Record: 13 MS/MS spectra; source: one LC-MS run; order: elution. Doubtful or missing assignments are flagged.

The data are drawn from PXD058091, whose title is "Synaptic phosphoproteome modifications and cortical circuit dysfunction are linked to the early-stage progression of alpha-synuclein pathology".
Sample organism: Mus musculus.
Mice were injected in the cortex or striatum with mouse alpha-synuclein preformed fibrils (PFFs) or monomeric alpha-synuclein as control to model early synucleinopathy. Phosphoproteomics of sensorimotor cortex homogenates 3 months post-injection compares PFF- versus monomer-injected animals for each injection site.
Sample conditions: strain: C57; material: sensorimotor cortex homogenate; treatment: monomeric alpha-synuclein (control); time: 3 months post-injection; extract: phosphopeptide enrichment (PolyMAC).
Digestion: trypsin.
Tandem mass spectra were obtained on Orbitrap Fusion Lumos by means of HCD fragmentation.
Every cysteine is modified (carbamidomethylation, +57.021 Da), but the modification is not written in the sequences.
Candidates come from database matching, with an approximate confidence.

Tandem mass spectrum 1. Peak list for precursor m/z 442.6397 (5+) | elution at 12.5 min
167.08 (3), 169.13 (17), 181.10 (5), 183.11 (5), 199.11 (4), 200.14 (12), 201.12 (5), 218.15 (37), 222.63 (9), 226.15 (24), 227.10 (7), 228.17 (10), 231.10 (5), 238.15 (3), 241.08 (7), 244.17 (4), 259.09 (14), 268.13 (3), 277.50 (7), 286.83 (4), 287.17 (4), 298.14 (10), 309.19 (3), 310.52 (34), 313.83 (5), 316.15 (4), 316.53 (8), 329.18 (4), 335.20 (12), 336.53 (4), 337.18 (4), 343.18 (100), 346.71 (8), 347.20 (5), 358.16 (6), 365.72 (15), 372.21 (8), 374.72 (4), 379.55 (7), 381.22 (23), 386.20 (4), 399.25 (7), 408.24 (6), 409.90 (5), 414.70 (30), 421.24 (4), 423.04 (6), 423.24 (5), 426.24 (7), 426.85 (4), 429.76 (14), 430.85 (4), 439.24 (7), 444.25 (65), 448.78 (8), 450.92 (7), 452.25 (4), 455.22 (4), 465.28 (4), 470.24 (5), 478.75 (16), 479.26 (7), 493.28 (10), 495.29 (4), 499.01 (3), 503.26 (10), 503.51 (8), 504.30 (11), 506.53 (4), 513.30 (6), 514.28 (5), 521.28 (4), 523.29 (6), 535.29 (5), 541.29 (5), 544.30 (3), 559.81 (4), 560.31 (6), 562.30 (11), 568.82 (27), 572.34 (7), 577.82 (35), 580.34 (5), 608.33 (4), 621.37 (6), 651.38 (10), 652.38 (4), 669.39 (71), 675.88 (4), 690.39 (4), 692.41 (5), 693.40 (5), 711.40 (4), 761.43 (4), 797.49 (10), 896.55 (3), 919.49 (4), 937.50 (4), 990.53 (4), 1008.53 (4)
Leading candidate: AKSPM(+15.99)PKSPDEEVKPKPEAK, 0.70; other, 0.30
Interpreted peaks:
- 669.39: y6
- 444.25: y4
- 218.15: y2
- 577.82: y10++
- 568.82: y10-H2O++
- 335.20: y6++
- 200.14: b2
- 504.30: y9-H2O++
- 797.49: y7
- 651.38: y6-H2O
- 298.14: internal PEA
- 222.63: y4++
- 448.78: y8++
- 426.24: y4-H2O
- 399.25: y7++
- 572.34: y5
- 523.29: internal PKPEA
- 358.16: internal EEV
- 513.30: y9++
- 560.31: y15+++
- 183.11: b2-NH3
- 692.41: b7-CH4SO
- 347.20: y3
- 201.12: y2-NH3
- 329.18: y3-H2O
- 287.17: b3
- 452.25: internal PKPE
- 896.55: y8

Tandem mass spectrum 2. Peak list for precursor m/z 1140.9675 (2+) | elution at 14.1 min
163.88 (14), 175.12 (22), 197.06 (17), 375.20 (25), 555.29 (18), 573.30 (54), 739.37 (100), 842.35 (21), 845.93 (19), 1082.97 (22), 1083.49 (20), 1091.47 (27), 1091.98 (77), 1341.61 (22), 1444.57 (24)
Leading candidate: VASAESCHSEQQEPS(+79.97)PTAER picked at isotope +1, 0.85; other, 0.15
Elemental formula: C87H139N28O40PS
Monoisotopic mass: 2278.9162 Da
Share of listed intensity explained: 71%
Protein: Alpha- and gamma-adaptin-binding protein p34 (Aagab, Q8R2R3)
Interpreted peaks:
- 739.37: y7-H3PO4
- 1091.98: precursor-H3PO4++ M+1
- 573.30: y5
- 1091.47: precursor-H3PO4++
- 375.20: y3
- 175.12: y1
- 842.35: b8
- 555.29: y5-H2O

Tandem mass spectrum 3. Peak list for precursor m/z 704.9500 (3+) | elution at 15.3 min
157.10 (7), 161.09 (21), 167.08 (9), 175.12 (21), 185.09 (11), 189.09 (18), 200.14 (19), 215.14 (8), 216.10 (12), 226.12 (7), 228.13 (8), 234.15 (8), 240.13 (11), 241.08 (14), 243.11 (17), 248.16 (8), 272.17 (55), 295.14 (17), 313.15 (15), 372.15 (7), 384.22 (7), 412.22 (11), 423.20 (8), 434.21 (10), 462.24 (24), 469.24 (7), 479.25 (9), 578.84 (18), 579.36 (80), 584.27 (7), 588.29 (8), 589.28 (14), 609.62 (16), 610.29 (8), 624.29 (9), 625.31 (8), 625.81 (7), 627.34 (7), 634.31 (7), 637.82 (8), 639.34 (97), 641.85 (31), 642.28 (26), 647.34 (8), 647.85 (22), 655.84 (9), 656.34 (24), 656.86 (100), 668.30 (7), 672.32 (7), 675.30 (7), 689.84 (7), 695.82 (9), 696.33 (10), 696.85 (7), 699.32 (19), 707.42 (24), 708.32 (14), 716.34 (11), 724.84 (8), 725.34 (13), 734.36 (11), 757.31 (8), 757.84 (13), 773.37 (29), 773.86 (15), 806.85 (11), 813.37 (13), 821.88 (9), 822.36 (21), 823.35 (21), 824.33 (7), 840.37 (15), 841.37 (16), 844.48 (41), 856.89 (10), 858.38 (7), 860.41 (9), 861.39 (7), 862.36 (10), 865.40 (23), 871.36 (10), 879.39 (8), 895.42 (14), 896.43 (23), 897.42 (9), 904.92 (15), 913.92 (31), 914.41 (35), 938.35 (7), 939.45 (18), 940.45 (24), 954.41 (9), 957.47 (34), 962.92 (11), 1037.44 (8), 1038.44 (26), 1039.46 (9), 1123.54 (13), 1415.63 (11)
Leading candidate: VQSVAGNS(+79.97)QCGDCGQPDPR picked at isotope +1, 0.25; GHDGGHS(+79.97)HGGDMSNRPVCR, 0.15; VQS(+79.97)VAGNSQCGDCGQPDPR picked at isotope +1, 0.05; other, 0.55
Interpreted peaks (first sequence):
- 272.17: y2
- 656.34: b7
- 175.12: y1
- 200.14: a2
- 228.13: b2

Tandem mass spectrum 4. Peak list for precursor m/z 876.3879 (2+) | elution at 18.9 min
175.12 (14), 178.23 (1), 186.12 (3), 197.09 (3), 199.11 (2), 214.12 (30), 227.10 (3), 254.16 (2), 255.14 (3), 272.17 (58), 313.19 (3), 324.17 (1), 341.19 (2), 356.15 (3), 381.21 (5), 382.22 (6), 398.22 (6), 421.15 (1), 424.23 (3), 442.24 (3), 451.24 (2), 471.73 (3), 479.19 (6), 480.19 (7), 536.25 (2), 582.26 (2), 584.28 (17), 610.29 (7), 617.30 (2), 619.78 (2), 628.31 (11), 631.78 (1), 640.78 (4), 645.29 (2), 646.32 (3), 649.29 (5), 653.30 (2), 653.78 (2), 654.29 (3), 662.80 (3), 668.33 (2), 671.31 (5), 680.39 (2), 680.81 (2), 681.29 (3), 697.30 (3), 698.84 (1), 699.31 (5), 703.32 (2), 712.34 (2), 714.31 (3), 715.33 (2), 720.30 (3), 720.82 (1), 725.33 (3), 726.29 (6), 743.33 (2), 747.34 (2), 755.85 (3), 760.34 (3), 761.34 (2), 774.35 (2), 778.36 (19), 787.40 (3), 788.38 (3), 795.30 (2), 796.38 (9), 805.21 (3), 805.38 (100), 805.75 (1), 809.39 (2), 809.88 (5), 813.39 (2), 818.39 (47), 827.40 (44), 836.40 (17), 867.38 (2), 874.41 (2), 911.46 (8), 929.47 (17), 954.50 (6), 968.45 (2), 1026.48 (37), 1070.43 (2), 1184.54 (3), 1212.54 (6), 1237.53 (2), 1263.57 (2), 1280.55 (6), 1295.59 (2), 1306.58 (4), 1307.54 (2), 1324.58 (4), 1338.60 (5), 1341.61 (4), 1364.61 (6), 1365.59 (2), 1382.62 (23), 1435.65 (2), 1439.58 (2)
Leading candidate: VNVPEESRN(+0.98)GET(+79.97)SPR, 0.80; other, 0.20
Interpreted peaks:
- 272.17: y2
- 827.40: precursor-H3PO4++
- 1026.48: b9
- 214.12: b2
- 1382.62: b13-H3PO4
- 175.12: y1
- 628.31: y6-H3PO4
- 911.46: b8
- 1212.54: b11
- 726.29: y6
- 671.31: y12-H3PO4++
- 1341.61: y12-H3PO4
- 313.19: b3
- 197.09: b2-NH3
- 714.31: internal PEESRN(+0.98)
- 255.14: y2-NH3
- 442.24: y4-H3PO4
- 720.30: y12++
- 186.12: a2
- 356.15: internal PEE
- 341.19: y3-H2O
- 1439.58: y12
- 743.33: y7-H3PO4
- 668.33: b6
- 867.38: precursor-H2O++
- 1295.59: b12-H3PO4
- 254.16: y2-H2O

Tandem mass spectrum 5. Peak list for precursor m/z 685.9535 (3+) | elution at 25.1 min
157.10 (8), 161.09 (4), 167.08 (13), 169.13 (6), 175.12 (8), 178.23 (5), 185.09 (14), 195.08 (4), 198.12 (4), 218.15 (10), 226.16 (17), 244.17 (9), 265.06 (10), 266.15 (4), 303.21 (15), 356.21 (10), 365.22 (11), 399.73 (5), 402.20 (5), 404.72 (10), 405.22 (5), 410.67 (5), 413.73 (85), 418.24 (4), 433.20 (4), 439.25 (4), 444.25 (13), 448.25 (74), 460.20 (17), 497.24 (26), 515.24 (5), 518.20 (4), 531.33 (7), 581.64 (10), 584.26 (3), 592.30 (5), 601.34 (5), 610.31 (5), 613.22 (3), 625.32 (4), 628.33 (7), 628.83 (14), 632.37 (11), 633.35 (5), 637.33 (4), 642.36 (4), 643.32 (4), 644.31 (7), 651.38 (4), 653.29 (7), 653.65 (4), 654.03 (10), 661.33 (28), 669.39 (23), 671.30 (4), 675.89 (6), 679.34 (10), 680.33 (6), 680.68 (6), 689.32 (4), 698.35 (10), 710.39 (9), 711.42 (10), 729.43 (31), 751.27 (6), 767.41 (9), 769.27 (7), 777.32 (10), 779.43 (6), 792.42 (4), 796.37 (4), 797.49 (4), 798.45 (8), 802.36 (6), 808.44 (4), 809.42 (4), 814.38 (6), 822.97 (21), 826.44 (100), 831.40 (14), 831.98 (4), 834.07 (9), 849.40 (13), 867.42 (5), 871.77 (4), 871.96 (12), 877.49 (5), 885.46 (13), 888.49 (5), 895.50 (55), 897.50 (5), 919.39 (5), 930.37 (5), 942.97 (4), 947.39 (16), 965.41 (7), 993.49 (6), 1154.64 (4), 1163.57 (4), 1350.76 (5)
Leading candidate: T(+79.97)SSKESS(+79.97)PVPS(+79.97)PTLDRK, 0.30; TS(+79.97)SKESS(+79.97)PVPS(+79.97)PTLDRK, 0.15; TSS(+79.97)KESS(+79.97)PVPS(+79.97)PTLDRK, 0.15; T(+79.97)SSKES(+79.97)SPVPS(+79.97)PTLDRK, 0.10; other, 0.30
Interpreted peaks (first sequence):
- 448.25: y8-H3PO4++
- 895.50: y8-H3PO4
- 729.43: y6
- 497.24: y8++
- 303.21: y2
- 365.22: y6++
- 632.37: y5
- 356.21: y6-H2O++
- 711.42: y6-H2O
- 798.45: y7-H3PO4
- 531.33: y4
- 653.29: precursor-H3PO4+++
- 965.41: b9-H3PO4
- 769.27: b7-H3PO4
- 399.73: y7-H3PO4++
- 515.24: b5-H3PO4
- 418.24: y3
- 613.22: b5

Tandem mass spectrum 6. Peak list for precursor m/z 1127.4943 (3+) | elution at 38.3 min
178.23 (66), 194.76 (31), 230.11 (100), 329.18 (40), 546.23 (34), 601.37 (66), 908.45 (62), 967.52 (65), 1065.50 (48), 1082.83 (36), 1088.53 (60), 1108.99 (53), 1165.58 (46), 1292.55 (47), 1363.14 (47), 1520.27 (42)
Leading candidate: SAAVLEEHAQEDTAQETHLSS(+79.97)PAES(+79.97)PQKTK picked at isotope +1, 0.55; other, 0.45
Interpreted peaks:
- 230.11: b3
- 601.37: y5
- 967.52: y9-H3PO4
- 908.45: b9
- 1108.99: b21-H3PO4++
- 1065.50: y9
- 329.18: b4

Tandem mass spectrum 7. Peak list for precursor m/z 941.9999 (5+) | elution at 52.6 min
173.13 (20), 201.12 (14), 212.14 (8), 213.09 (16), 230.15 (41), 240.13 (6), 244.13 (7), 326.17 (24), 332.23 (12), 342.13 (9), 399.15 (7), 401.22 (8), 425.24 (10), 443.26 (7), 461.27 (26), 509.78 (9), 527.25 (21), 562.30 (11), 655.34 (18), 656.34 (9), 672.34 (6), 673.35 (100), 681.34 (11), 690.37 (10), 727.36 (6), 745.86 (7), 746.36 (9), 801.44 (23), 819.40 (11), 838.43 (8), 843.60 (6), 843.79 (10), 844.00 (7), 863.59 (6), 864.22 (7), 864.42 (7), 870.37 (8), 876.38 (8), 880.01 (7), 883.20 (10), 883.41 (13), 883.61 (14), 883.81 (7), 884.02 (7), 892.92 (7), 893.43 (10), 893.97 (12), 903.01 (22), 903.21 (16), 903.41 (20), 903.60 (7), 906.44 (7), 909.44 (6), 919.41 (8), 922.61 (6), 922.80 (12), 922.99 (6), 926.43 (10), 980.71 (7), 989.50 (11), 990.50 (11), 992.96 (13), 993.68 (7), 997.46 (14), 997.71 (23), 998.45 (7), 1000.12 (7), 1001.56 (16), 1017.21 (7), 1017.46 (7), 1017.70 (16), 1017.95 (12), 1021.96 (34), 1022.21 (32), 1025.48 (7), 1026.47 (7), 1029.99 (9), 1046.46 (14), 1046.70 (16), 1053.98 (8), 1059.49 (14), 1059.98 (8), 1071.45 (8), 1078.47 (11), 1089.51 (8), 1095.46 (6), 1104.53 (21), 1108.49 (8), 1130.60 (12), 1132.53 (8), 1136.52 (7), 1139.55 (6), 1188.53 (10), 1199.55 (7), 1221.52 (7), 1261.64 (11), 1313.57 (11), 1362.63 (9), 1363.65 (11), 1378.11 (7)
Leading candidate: no confident match

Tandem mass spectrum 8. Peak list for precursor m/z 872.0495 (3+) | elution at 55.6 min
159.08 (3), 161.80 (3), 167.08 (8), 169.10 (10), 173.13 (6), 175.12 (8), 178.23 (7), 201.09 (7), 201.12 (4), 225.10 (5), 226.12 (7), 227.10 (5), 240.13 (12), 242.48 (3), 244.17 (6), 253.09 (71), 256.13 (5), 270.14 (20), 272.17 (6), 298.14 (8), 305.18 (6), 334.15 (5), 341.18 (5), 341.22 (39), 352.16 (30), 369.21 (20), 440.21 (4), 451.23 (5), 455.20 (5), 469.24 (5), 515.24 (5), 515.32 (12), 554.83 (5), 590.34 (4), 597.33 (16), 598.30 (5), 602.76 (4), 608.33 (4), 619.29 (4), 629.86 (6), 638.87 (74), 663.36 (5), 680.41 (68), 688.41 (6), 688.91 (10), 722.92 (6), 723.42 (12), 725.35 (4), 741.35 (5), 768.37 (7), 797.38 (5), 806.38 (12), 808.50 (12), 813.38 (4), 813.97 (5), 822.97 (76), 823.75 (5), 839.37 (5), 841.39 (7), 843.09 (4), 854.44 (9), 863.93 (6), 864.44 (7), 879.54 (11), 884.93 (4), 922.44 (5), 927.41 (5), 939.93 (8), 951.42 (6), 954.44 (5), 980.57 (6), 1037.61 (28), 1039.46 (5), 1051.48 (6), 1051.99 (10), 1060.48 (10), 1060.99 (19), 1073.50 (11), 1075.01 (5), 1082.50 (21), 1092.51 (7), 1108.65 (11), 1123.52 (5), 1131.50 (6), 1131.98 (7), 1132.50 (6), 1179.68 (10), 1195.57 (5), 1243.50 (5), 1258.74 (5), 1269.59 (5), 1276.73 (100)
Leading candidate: DHVPSTPTS(+79.97)PFGDSMESSTELRR picked at isotope +1, 0.55; DHVPST(+79.97)PTSPFGDSMESSTELRR picked at isotope +1, 0.15; DHVPSTPT(+79.97)SPFGDSMESSTELRR picked at isotope +1, 0.15; other, 0.15
Interpreted peaks (first sequence):
- 253.09: b2
- 352.16: b3
- 1082.50: y20-H3PO4++
- 806.38: y14++
- 939.93: y17-H3PO4++
- 175.12: y1
- 1131.50: y20++
- 1195.57: y10
- 1039.46: y18++
- 334.15: b3-H2O
- 797.38: y14-H2O++
- 598.30: y10++
- 225.10: a2
- 619.29: b6-H2O

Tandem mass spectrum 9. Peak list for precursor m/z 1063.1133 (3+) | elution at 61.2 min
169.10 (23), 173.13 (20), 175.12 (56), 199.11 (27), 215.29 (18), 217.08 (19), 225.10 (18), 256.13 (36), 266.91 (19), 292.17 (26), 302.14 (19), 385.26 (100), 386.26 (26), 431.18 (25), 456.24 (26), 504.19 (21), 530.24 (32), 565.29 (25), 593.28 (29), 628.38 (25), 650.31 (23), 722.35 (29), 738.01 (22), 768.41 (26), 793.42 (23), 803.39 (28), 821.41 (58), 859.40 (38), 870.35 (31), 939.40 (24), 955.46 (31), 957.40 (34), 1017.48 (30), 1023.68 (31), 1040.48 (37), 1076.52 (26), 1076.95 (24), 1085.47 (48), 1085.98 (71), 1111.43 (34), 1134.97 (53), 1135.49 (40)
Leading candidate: KYSDVEVPASVTGHSFAS(+79.97)DGDSGTCS(+79.97)PLR picked at isotope +1, 0.65; KYSDVEVPASVTGHS(+79.97)FASDGDSGTCS(+79.97)PLR picked at isotope +1, 0.10; KYSDVEVPASVTGHSFASDGDS(+79.97)GTCS(+79.97)PLR picked at isotope +1, 0.05; other, 0.20
Interpreted peaks (first sequence):
- 385.26: y3
- 821.41: b7
- 175.12: y1
- 859.40: y8-H3PO4
- 256.13: internal PAS
- 957.40: y8
- 1111.43: y10-H2O
- 530.24: b10-NH3++
- 870.35: y7
- 722.35: b6
- 803.39: b7-H2O
- 1076.52: b10
- 292.17: b2
- 431.18: internal SDVE
- 302.14: internal SDV

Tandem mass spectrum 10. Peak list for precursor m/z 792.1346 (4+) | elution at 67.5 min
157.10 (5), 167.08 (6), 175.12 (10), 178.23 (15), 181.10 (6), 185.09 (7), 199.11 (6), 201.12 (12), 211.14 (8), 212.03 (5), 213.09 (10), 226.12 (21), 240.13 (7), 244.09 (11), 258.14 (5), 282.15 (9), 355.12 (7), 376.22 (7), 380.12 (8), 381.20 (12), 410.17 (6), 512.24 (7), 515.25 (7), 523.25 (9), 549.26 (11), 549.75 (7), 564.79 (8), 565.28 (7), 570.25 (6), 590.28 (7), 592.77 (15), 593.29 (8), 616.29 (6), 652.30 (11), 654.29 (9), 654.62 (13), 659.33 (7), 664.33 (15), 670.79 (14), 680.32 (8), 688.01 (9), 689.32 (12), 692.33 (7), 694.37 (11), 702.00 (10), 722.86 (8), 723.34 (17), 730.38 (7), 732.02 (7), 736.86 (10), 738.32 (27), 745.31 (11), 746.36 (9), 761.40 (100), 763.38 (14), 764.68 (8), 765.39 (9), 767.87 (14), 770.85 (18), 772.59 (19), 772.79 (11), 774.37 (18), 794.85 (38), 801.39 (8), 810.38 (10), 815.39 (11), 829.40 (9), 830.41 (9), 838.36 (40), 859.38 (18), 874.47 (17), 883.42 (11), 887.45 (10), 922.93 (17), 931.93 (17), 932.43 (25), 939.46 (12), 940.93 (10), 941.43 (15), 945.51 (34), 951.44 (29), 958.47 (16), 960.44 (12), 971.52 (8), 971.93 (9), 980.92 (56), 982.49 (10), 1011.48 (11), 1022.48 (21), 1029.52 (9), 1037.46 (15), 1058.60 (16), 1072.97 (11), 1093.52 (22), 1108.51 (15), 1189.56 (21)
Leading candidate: SPRPQSFCHSSS(+79.97)ISPQDKLALPGFSTPR picked at isotope +1, 0.40; SPRPQSFCHSSSIS(+79.97)PQDKLALPGFSTPR picked at isotope +1, 0.35; SPRPQSFCHSS(+79.97)SISPQDKLALPGFSTPR picked at isotope +1, 0.20
Protein: Arf-GAP with SH3 domain, ANK repeat and PH domain-containing protein 1 (Asap1, Q9QWY8)
Interpreted peaks (first sequence):
- 761.40: y7
- 980.92: b17-H2O++
- 945.51: y9
- 770.85: b14-H3PO4++
- 874.47: y8
- 1058.60: y10
- 592.77: b10++
- 941.43: b17-H3PO4++ M+1
- 664.33: y6
- 670.79: b12-H3PO4++
- 960.44: b8
- 381.20: y7++
- 549.26: b9++
- 883.42: b16-H3PO4++
- 175.12: y1
- 940.93: b17-H3PO4++
- 982.49: y18-NH3++
- 185.09: b2
- 167.08: b2-H2O
- 157.10: a2

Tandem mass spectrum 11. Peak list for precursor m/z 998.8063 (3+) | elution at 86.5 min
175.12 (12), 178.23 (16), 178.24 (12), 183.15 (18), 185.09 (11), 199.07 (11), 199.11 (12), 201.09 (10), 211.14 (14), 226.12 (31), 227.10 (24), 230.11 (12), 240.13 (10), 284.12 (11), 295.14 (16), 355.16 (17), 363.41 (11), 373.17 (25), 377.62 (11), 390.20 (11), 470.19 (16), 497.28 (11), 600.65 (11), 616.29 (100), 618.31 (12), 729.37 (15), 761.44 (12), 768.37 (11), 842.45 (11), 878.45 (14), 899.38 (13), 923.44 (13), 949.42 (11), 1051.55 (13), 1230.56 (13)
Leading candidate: SPQAQDTLGSLAGGQTGCT(+79.97)IQLLPEQDK picked at isotope +1, 0.20; S(+79.97)PQAQDTLGSLAGGQTGCTIQLLPEQDK picked at isotope +1, 0.15; SPQAQDTLGS(+79.97)LAGGQTGCTIQLLPEQDK picked at isotope +1, 0.10; SPQAQDT(+79.97)LGSLAGGQTGCTIQLLPEQDK picked at isotope +1, 0.10; other, 0.45
Interpreted peaks (first sequence):
- 616.29: y5
- 373.17: y3-NH3
- 295.14: b3-H2O
- 470.19: internal PEQD
- 729.37: y6
- 185.09: b2
- 842.45: y7
- 390.20: y3

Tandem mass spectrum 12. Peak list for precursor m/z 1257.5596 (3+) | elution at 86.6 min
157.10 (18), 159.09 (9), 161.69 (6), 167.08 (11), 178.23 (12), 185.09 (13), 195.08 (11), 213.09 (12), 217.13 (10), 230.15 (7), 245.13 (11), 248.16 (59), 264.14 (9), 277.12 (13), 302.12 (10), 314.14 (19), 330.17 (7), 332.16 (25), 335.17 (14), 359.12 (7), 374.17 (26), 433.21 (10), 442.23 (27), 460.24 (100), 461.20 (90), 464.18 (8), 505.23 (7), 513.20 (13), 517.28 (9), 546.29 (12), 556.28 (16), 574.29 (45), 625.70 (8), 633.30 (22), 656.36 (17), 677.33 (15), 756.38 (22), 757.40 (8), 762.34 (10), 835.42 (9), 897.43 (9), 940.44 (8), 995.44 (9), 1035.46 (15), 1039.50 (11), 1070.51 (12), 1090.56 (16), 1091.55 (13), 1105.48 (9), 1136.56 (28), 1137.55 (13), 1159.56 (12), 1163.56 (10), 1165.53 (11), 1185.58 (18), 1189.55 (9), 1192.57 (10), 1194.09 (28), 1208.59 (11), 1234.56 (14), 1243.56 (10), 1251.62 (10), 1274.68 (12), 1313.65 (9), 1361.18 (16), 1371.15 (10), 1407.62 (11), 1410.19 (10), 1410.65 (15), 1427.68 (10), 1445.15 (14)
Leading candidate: SPFEIIS(+79.97)PPAS(+79.97)PPEMTGQRVPSAPGQES(+79.97)PVPDTK, 0.80; other, 0.20
Interpreted peaks:
- 460.24: y4
- 461.20: b4
- 248.16: y2
- 574.29: b5
- 1136.56: y11-H3PO4
- 1194.09: y23-H3PO4++
- 442.23: y4-H2O
- 374.17: internal PFE
- 332.16: b3
- 157.10: a2
- 656.36: y6
- 556.28: b5-H2O
- 185.09: b2
- 277.12: internal FE
- 546.29: a5
- 213.09: internal PD
- 167.08: b2-H2O
- 245.13: internal PF
- 1039.50: y10-H3PO4
- 433.21: a4
- 230.15: y2-H2O

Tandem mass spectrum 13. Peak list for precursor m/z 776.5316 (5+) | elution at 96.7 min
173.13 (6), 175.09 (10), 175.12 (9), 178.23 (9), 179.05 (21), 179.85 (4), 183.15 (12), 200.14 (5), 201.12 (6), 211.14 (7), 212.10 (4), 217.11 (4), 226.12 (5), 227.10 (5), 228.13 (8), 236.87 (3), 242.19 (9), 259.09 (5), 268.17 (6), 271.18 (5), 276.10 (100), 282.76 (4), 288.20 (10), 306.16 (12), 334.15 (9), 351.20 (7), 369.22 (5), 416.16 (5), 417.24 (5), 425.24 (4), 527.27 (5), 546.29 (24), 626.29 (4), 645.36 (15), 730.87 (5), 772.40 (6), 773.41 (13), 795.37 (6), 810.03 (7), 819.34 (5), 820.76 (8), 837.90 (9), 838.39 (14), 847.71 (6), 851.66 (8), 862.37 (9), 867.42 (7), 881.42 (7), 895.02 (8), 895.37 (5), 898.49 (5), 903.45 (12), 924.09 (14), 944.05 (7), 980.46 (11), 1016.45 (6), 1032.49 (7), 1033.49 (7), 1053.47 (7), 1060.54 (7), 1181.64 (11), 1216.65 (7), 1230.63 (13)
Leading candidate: S(+79.97)AKDSDDEEEVVHVDRDHFM(+15.99)DEFFEQVEEIR picked at isotope +1, 0.50; SAKDS(+79.97)DDEEEVVHVDRDHFM(+15.99)DEFFEQVEEIR picked at isotope +1, 0.40
Protein: Syntaxin-1B (Stx1b, P61264)
Interpreted peaks (first sequence):
- 276.10: b5-H2O++
- 546.29: y4
- 645.36: y5
- 773.41: y6
- 288.20: y2
- 175.12: y1
- 851.66: b21+++
- 1032.49: y8-NH3
- 1033.49: y8-NH3 M+1
- 819.34: b15-H3PO4++
- 417.24: y3
- 271.18: y2-NH3